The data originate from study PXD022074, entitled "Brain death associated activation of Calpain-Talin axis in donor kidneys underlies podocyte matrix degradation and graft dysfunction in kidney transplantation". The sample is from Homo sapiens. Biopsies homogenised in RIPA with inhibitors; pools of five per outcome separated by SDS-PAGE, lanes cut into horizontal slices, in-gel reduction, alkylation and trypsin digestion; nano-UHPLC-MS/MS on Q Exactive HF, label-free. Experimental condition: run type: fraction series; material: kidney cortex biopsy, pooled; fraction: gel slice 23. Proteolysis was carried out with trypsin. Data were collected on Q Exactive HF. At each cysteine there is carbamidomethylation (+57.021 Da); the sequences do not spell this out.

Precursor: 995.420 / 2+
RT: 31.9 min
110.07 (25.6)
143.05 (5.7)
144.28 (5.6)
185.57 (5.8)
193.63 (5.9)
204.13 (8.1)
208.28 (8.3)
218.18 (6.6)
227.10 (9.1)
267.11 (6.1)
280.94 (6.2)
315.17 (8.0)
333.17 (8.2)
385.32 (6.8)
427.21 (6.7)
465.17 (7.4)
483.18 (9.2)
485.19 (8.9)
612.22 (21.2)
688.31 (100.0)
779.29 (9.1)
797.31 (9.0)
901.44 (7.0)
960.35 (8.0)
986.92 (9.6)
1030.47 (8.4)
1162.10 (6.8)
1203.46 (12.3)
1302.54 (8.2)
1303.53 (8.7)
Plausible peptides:
- [Acetyl]-SSEHENAYENVPEEEGK	85%
- another sequence or form	15%
Calculated monoisotopic mass: 1988.8236 Da
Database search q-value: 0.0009
Source protein: PDZK1-interacting protein 1 (PDZK1IP1, Q13113)
Protein positions: 92-108
Taxon: Homo sapiens
Neutral mass: 1988.825 Da
Stretches of unproven order: S1-H4, N6-A7, P12-E14, G16-K17
Matched peaks: y2 = 204.13 | y3 = 333.17 | y6 = 688.31 | y8 = 901.44 | y9 = 1030.47 | b4 = 483.18 | b5 = 612.22 | b7 = 797.31 | b10 = 1203.46 | b11 = 1302.54 | y3-H2O = 315.17 | b4-H2O = 465.17 | b7-H2O = 779.29 | p-NH3²⁺ = 986.92 | internal PE = 227.10 | internal PEEE = 485.19 | immonium H = 110.07